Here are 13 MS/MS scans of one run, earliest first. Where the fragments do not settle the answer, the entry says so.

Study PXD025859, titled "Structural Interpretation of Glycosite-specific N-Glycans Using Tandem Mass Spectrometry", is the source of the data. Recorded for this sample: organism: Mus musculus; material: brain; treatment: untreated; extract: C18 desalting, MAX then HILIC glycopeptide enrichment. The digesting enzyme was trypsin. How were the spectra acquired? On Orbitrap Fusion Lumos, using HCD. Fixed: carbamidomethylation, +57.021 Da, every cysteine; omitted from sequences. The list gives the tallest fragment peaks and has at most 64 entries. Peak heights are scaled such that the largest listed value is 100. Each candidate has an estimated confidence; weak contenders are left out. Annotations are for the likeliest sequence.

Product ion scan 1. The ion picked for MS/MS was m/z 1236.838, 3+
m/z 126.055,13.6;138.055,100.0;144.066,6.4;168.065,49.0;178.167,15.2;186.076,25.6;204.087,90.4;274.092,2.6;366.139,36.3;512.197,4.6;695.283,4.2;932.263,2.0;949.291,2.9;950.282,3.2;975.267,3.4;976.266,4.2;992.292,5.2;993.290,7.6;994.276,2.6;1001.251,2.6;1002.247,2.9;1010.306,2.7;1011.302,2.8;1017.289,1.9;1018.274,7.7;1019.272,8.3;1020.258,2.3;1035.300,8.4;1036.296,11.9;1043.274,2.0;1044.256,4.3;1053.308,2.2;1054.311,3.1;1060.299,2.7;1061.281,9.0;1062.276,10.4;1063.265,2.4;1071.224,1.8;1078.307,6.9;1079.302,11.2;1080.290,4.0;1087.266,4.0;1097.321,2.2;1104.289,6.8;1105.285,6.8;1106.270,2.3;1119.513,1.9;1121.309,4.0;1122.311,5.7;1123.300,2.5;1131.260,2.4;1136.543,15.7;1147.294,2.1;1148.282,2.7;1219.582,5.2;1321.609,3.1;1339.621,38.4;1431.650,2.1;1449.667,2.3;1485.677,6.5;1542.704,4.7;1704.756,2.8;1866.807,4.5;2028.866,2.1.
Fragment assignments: none made
Best match: unknown

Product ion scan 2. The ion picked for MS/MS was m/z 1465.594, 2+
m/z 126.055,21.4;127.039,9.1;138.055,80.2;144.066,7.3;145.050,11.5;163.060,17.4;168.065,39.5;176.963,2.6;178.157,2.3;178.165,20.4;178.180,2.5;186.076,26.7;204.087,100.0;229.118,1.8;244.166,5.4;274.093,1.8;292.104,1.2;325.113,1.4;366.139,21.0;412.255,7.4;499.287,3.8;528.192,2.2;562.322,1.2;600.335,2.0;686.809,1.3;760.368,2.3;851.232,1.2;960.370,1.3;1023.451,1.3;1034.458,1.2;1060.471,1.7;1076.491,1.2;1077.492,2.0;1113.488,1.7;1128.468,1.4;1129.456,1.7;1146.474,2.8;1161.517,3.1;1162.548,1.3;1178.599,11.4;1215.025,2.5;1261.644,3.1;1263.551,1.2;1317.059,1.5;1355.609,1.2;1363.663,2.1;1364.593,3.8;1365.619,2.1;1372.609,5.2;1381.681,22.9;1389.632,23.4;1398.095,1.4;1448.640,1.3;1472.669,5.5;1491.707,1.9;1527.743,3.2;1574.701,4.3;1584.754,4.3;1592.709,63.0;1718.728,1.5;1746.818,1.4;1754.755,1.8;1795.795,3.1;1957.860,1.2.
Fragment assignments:
- 244.17: y2
- 412.26: y4
- 499.29: y5
- 600.34: y6
- 760.37: y7
- 1060.47: y10
- 1161.52: y11
- 229.12: b2
- 1146.47: b11
- 960.37: b9-H2O
- 1128.47: b11-H2O
- 1129.46: b11-NH3
- 138.06: ox HexNAc fragment
- 144.07: ox HexNAc fragment
- 168.07: ox HexNAc-2H2O
- 186.08: ox HexNAc-H2O
- 204.09: ox HexNAc
- 366.14: ox HexHexNAc
- 528.19: ox Hex2HexNAc
- 1389.63: Y0
- 1592.71: Y1
- 1795.80: Y2
- 1957.86: Y3
Best match: VETGENCTSPAPK carrying about 1541 Da of N-glycan of unsettled composition - highly likely

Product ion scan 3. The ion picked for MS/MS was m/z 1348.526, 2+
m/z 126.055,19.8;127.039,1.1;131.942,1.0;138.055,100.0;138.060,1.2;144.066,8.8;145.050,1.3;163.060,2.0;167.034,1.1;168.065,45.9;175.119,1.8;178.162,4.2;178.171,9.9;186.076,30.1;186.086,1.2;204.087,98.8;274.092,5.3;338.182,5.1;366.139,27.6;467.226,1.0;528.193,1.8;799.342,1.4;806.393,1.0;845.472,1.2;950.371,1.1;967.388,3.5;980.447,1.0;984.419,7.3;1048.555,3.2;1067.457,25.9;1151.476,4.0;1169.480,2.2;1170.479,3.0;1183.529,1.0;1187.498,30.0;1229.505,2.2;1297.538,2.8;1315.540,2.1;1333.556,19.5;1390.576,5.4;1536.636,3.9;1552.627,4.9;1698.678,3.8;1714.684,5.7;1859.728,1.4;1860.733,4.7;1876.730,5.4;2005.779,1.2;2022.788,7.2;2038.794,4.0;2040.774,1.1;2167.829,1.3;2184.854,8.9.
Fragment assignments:
- 175.12: y1
- 338.18: y2
- 467.23: y3
- 799.34: y6
- 186.09: b2
- 138.06: ox HexNAc fragment
- 144.07: ox HexNAc fragment
- 168.07: ox HexNAc-2H2O
- 186.08: ox HexNAc-H2O
- 204.09: ox HexNAc
- 366.14: ox HexHexNAc
- 528.19: ox Hex2HexNAc
- 984.42: Y0
- 1187.50: Y1
- 1333.56: Y1+Fuc
- 1390.58: Y2
- 1536.64: Y2+Fuc
- 1552.63: Y3
- 1714.68: Y4
- 1876.73: Y5
Best match: NASNMEYR carrying about 1712 Da of N-glycan of unsettled composition - highly likely

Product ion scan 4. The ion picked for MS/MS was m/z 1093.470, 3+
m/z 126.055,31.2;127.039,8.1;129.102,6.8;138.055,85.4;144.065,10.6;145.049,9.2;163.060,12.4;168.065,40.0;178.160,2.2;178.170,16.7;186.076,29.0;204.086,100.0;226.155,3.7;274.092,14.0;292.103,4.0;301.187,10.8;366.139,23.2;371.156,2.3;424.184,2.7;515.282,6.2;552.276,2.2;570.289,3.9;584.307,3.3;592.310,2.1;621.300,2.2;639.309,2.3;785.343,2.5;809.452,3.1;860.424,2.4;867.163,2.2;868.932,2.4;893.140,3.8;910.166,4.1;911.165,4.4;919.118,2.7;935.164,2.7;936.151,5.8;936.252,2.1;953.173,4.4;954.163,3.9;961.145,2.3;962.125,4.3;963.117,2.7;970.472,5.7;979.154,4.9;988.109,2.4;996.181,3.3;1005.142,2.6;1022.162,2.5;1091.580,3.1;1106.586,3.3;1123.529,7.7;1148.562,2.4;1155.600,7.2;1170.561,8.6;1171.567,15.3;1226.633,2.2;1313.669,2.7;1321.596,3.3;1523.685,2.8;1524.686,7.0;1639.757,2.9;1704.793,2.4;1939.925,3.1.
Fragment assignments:
- 301.19: y3
- 1155.60: y11
- 1226.63: y12
- 1313.67: y13
- 129.10: y1-H2O
- 138.06: ox HexNAc fragment
- 144.07: ox HexNAc fragment
- 168.07: ox HexNAc-2H2O
- 186.08: ox HexNAc-H2O
- 204.09: ox HexNAc
- 366.14: ox HexHexNAc
- 868.93: Y0^2+
- 970.47: Y1^2+
- 1939.93: Y1
Best match: TANHSAPSLENSVQPGK plus an N-glycan near 1541 Da; its composition is open, taking the precursor as the M+1 isotope peak - highly likely

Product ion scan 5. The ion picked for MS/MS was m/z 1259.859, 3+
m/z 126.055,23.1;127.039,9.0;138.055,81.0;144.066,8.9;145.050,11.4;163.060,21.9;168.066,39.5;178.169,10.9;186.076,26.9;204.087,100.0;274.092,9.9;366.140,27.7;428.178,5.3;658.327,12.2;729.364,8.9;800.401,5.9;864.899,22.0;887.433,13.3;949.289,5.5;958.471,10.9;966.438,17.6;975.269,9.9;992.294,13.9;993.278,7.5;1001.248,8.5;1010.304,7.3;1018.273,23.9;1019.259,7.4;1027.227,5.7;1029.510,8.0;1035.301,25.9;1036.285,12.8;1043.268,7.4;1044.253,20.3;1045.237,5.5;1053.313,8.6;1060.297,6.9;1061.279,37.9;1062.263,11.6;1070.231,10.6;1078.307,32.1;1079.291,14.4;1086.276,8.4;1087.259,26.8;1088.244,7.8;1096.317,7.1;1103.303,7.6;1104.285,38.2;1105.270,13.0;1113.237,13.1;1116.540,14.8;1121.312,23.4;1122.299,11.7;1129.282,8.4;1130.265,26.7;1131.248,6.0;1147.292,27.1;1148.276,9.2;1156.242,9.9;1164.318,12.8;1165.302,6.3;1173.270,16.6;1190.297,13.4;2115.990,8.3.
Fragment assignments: none made
Best match: not identified

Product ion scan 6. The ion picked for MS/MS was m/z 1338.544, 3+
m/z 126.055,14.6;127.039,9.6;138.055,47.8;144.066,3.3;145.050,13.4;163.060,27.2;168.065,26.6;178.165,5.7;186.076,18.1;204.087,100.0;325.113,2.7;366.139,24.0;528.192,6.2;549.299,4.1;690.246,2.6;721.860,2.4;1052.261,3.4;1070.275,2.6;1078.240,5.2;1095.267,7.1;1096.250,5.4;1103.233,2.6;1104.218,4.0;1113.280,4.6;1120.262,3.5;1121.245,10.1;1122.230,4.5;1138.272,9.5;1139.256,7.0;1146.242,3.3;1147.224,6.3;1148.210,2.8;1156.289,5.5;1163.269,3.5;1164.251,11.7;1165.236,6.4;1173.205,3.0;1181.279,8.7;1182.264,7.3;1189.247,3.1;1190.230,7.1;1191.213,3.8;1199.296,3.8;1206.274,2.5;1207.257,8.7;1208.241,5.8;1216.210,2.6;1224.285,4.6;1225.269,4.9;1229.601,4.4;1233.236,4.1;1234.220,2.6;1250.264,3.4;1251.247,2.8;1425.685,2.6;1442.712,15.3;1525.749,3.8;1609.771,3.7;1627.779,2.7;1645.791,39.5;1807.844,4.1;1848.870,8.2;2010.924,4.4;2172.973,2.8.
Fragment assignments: none made
Best match: unidentified

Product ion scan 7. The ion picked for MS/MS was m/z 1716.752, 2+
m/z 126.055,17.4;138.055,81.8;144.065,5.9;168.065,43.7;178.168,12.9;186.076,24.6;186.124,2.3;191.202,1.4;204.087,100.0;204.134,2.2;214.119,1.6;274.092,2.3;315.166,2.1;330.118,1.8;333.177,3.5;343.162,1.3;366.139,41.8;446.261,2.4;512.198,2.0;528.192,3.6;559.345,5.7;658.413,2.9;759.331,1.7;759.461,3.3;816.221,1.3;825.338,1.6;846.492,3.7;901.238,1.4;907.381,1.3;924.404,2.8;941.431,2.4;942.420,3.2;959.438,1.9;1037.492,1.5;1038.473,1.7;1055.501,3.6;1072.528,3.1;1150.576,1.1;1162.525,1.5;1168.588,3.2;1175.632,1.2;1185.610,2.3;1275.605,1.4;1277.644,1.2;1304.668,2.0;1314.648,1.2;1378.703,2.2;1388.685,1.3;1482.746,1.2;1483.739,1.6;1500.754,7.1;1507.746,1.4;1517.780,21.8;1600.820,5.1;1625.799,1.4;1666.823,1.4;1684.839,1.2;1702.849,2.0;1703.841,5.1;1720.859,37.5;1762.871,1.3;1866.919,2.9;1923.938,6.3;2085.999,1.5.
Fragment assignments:
- 204.13: y2
- 333.18: y3
- 446.26: y4
- 559.35: y5
- 658.41: y6
- 759.46: y7
- 846.49: y8
- 1175.63: y11
- 1304.67: y12
- 214.12: b2
- 343.16: b3
- 759.33: b7
- 959.44: b9
- 1072.53: b10
- 1185.61: b11
- 1314.65: b12
- 941.43: b9-H2O
- 942.42: b9-NH3
- 1055.50: b10-NH3
- 1168.59: b11-NH3
- 186.12: a2
- 315.17: a3
- 138.06: ox HexNAc fragment
- 144.07: ox HexNAc fragment
- 168.07: ox HexNAc-2H2O
- 186.08: ox HexNAc-H2O
- 204.09: ox HexNAc
- 366.14: ox HexHexNAc
- 512.20: ox HexHexNAcFuc
- 528.19: ox Hex2HexNAc
- 1517.78: Y0
- 1720.86: Y1
- 1866.92: Y1+Fuc
- 1923.94: Y2
- 2086.00: Y3
Best match: NVETNNSTVLIEGK with an N-glycan of about 1915 Da, composition not settled - highly likely

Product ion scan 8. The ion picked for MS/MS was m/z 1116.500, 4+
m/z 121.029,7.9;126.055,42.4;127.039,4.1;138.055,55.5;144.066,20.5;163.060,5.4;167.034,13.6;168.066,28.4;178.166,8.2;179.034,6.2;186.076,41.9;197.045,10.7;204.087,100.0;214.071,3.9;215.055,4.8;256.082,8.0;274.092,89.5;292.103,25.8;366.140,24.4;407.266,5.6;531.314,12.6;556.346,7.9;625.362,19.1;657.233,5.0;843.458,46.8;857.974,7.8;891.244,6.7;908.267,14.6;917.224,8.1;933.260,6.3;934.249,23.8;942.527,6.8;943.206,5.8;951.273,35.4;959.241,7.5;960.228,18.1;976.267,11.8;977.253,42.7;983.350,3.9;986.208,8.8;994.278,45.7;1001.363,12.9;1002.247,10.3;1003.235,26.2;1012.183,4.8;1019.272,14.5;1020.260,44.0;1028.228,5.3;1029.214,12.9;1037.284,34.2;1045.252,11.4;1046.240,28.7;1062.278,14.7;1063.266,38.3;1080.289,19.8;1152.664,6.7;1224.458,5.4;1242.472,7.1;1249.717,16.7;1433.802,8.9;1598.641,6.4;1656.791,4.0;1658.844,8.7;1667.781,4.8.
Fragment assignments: none made
Best match: none found

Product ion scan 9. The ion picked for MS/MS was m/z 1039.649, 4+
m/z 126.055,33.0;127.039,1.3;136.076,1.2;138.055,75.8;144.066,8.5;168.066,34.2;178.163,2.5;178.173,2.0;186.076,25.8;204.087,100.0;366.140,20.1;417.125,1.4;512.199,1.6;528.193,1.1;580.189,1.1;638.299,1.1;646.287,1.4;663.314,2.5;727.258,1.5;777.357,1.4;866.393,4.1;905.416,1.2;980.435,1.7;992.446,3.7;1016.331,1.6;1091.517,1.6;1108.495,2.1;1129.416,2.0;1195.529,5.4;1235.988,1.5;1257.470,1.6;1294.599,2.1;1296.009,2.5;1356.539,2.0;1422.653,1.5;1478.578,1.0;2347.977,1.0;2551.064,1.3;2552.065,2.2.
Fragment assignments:
- 663.31: y6
- 777.36: y7
- 905.42: y9
- 992.45: y10
- 646.29: y6-NH3
- 138.06: ox HexNAc fragment
- 144.07: ox HexNAc fragment
- 168.07: ox HexNAc-2H2O
- 186.08: ox HexNAc-H2O
- 204.09: ox HexNAc
- 366.14: ox HexHexNAc
- 528.19: ox Hex2HexNAc
- 1091.52: Y0
- 1294.60: Y1
Best match: VSGANPMSSNK with an N-glycan of about 3064 Da, composition not settled - highly likely

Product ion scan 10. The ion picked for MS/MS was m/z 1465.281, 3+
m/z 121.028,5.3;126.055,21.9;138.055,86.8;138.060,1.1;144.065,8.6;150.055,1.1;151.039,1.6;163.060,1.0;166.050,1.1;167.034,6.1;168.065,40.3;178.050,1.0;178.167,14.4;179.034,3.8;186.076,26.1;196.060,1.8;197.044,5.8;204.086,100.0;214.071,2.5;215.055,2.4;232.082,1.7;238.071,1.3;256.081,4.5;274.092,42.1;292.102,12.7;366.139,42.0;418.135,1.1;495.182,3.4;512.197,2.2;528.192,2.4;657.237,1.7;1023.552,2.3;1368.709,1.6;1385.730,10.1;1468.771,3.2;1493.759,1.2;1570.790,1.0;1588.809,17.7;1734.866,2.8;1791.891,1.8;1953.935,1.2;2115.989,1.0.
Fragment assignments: none made
Best match: none found

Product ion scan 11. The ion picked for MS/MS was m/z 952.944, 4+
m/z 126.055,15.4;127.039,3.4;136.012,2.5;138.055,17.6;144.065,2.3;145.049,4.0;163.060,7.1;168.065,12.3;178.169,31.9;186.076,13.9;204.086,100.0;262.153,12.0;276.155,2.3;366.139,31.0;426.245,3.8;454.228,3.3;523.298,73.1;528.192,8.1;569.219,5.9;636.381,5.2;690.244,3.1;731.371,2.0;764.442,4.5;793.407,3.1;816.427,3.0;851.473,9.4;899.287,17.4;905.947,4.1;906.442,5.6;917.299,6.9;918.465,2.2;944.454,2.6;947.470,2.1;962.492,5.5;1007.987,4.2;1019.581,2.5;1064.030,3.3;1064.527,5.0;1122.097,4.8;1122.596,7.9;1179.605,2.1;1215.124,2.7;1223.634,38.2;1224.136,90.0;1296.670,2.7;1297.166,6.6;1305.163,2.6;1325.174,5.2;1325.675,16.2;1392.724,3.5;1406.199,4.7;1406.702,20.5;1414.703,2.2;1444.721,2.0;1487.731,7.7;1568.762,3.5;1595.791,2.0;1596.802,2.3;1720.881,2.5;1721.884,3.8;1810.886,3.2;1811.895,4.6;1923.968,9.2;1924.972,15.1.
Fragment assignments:
- 426.25: y4
- 523.30: y5
- 262.15: y5^2+
- 636.38: y6
- 764.44: y8
- 851.47: y9
- 454.23: b5
- 793.41: b8
- 1019.58: b10
- 1179.61: b11
- 1392.72: b13
- 1720.88: b17
- 138.06: ox HexNAc fragment
- 144.07: ox HexNAc fragment
- 168.07: ox HexNAc-2H2O
- 186.08: ox HexNAc-H2O
- 204.09: ox HexNAc
- 366.14: ox HexHexNAc
- 528.19: ox Hex2HexNAc
- 1122.10: Y0^2+
- 1223.63: Y1^2+
- 1296.67: Y1+Fuc^2+
- 1325.17: Y2^2+
- 1406.20: Y3^2+
- 1122.60: Y0^2+ M+1
- 1224.14: Y1^2+ M+1
- 1297.17: Y1+Fuc^2+ M+1
- 1721.88: b17 M+1
Best match: IGPGEPLELLCN[Glycan:HexNAc3Hex5Fuc1]VSGALPPPGR - highly likely
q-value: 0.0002; Species: Mus musculus; Order taken from the database: I1-E5, P6-E8, N12-V13, G15-A16, P19-R22

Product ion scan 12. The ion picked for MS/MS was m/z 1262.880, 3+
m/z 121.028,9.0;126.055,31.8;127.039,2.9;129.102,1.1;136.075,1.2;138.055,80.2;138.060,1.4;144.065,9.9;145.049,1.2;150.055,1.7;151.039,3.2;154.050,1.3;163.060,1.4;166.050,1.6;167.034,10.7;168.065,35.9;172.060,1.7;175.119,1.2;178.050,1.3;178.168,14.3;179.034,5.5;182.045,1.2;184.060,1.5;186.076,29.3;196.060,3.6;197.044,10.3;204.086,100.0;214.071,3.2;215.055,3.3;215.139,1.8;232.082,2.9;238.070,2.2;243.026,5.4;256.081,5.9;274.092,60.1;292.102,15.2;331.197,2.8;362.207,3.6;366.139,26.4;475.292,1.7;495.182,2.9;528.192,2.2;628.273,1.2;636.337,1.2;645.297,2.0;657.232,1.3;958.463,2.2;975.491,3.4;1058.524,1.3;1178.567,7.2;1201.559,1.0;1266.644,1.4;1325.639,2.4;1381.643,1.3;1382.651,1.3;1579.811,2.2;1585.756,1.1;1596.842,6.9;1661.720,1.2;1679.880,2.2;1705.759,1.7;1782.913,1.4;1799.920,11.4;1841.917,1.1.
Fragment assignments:
- 331.20: y3
- 636.34: y6
- 975.49: y9
- 215.14: b2
- 362.21: b3
- 475.29: b4
- 1266.64: b11
- 129.10: y1-H2O
- 958.46: y9-NH3
- 138.06: ox HexNAc fragment
- 144.07: ox HexNAc fragment
- 168.07: ox HexNAc-2H2O
- 186.08: ox HexNAc-H2O
- 204.09: ox HexNAc
- 274.09: ox NeuAc-H2O
- 292.10: ox NeuAc
- 366.14: ox HexHexNAc
- 528.19: ox Hex2HexNAc
- 657.23: ox HexHexNAcNeuAc
- 1596.84: Y0
- 1799.92: Y1
- 645.30: internal-PNQTGF
Best match: TLFLFPNQTGFPSK carrying about 2190 Da of N-glycan of unsettled composition - highly likely

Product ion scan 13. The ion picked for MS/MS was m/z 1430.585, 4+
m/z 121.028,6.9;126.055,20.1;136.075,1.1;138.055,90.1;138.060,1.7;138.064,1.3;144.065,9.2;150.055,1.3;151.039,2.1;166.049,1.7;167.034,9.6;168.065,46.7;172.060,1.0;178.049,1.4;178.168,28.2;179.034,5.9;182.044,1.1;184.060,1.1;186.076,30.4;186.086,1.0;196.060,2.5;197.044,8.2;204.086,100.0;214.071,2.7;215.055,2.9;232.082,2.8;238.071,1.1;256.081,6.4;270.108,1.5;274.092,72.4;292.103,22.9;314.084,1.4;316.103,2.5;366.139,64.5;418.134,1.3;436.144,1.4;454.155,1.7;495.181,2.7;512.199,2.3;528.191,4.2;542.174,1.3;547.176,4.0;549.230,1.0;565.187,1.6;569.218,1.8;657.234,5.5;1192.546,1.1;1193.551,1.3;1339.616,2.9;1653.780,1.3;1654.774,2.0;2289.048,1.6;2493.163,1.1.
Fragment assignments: none made
Best match: not identified